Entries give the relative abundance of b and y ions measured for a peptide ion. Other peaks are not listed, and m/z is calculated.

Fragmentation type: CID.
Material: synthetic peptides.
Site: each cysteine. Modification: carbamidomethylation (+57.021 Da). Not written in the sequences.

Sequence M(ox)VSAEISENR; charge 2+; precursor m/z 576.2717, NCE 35
175.119 ... 10 <y1>
247.111 ... 246 <b2>
289.162 ... 82 <y2>
309.664 ... 2 <y5(2+)>
334.143 ... 115 <b3>
374.185 ... 5 <y6(2+)>
405.180 ... 33 <b4>
418.204 ... 129 <y3>
453.220 ... 8 <y8(2+)>
502.754 ... 3 <y9(2+)>
505.237 ... 562 <y4>
534.223 ... 186 <b5>
618.321 ... 382 <y5>
647.307 ... 204 <b6>
734.339 ... 56 <b7>
747.363 ... 299 <y6>
818.400 ... 325 <y7>
863.382 ... 33 <b8>
905.432 ... 1000 <y8>
977.424 ... 17 <b9>
1004.501 ... 19 <y9>

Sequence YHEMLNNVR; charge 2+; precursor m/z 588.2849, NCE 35
175.119 ... 4 <y1>
274.187 ... 14 <y2>
301.130 ... 513 <b2>
388.230 ... 20 <y3>
430.172 ... 218 <b3>
438.224 ... 1 <y7(2+)>
451.695 ... 1 <b7(2+)>
501.229 ... 1 <b8(2+)>
502.273 ... 111 <y4>
506.753 ... 365 <y8(2+)>
561.213 ... 62 <b4>
615.357 ... 131 <y5>
674.297 ... 64 <b5>
746.398 ... 349 <y6>
788.340 ... 20 <b6>
875.440 ... 1000 <y7>
902.383 ... 19 <b7>
1001.451 ... 31 <b8>
1012.499 ... 4 <y8>

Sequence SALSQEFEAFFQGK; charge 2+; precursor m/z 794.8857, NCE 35
272.160 ... 73 <b3>
332.193 ... 211 <y3>
359.193 ... 81 <b4>
479.261 ... 1000 <y4>
487.243 ... 88 <y8(2+)>
487.251 ... 88 <b5>
551.764 ... 8 <y9(2+)>
615.793 ... 48 <y10(2+)>
616.294 ... 306 <b6>
626.330 ... 822 <y5>
659.309 ... 271 <y11(2+)>
697.367 ... 749 <y6>
715.851 ... 519 <y12(2+)>
751.370 ... 15 <y13(2+)>
763.362 ... 215 <b7>
826.409 ... 585 <y7>
892.405 ... 303 <b8>
963.442 ... 357 <b9>
973.478 ... 875 <y8>
1102.520 ... 635 <y9>
1110.510 ... 688 <b10>
1230.579 ... 279 <y10>
1257.579 ... 291 <b11>
1317.611 ... 379 <y11>
1385.637 ... 397 <b12>
1430.695 ... 14 <y12>
1442.659 ... 53 <b13>

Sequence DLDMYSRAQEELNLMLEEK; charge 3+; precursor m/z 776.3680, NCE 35
229.118 ... 52 <b2>
276.155 ... 48 <y2>
325.165 ... 7 <y5(2+)>
344.145 ... 190 <b3>
405.198 ... 212 <y3>
438.728 ... 46 <y7(2+)>
441.195 ... 40 <b7(2+)>
475.186 ... 82 <b4>
495.270 ... 57 <y8(2+)>
518.282 ... 423 <y4>
540.743 ... 175 <b9(2+)>
559.792 ... 27 <y9(2+)>
605.264 ... 228 <b10(2+)>
624.313 ... 72 <y10(2+)>
638.249 ... 245 <b5>
649.323 ... 512 <y5>
669.785 ... 771 <b11(2+)>
688.342 ... 149 <y11(2+)>
723.861 ... 45 <y12(2+)>
725.281 ... 95 <b6>
726.327 ... 514 <b12(2+)>
762.407 ... 319 <y6>
783.349 ... 125 <b13(2+)>
801.911 ... 99 <y13(2+)>
839.891 ... 1000 <b14(2+)>
845.427 ... 509 <y14(2+)>
876.450 ... 627 <y7>
881.382 ... 134 <b7>
905.411 ... 481 <b15(2+)>
926.959 ... 634 <y15(2+)>
952.419 ... 352 <b8>
961.953 ... 695 <b16(2+)>
989.534 ... 240 <y8>
1026.474 ... 343 <b17(2+)>
1080.478 ... 156 <b9>
1118.576 ... 100 <y9>
1209.521 ... 63 <b10>
1247.619 ... 104 <y10>
1338.563 ... 86 <b11>
1446.714 ... 1 <y12>
1451.647 ... 23 <b12>
1678.774 ... 3 <b14>

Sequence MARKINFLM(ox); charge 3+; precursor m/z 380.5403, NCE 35
166.053 ... 86 <y1>
180.097 ... 1 <b3(2+)>
203.085 ... 4 <b2>
244.144 ... 1 <b4(2+)>
279.137 ... 7 <y2>
300.686 ... 3 <b5(2+)>
357.708 ... 11 <b6(2+)>
359.186 ... 1000 <b3>
426.206 ... 3 <y3>
431.242 ... 11 <b7(2+)>
469.268 ... 2 <y7(2+)>
487.281 ... 5 <b4>
487.784 ... 544 <b8(2+)>
504.787 ... 68 <y8(2+)>
540.249 ... 2 <y4>
600.365 ... 3 <b5>
653.333 ... 1 <y5>
714.408 ... 2 <b6>
861.476 ... 1 <b7>

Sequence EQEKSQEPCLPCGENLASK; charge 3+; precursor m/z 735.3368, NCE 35
209.637 ... 2 <y4(2+)>
234.145 ... 10 <y2>
258.108 ... 28 <b2>
258.127 ... 28 <b4(2+)>
305.182 ... 10 <y3>
331.179 ... 1 <y6(2+)>
387.151 ... 9 <b3>
418.266 ... 5 <y4>
430.193 ... 5 <b7(2+)>
488.232 ... 619 <y9(2+)>
515.246 ... 11 <b4>
532.309 ... 24 <y5>
544.774 ... 92 <y10(2+)>
558.735 ... 33 <b9(2+)>
602.278 ... 29 <b5>
615.277 ... 204 <b10(2+)>
624.789 ... 8 <y11(2+)>
661.352 ... 18 <y6>
663.803 ... 10 <b11(2+)>
673.316 ... 1000 <y12(2+)>
718.373 ... 92 <y7>
730.337 ... 2 <b6>
737.837 ... 1 <y13(2+)>
772.329 ... 6 <b13(2+)>
801.866 ... 13 <y14(2+)>
836.851 ... 14 <b14(2+)>
845.382 ... 40 <y15(2+)>
859.379 ... 157 <b7>
878.404 ... 51 <y8>
893.872 ... 2 <b15(2+)>
909.430 ... 40 <y16(2+)>
950.414 ... 21 <b16(2+)>
956.432 ... 3 <b8>
973.951 ... 49 <y17(2+)>
975.456 ... 903 <y9>
985.933 ... 22 <b17(2+)>
1037.980 ... 3 <y18(2+)>
1088.541 ... 45 <y10>
1116.463 ... 15 <b9>
1229.547 ... 98 <b10>
1248.571 ... 11 <y11>
1326.599 ... 1 <b11>
1345.624 ... 10 <y12>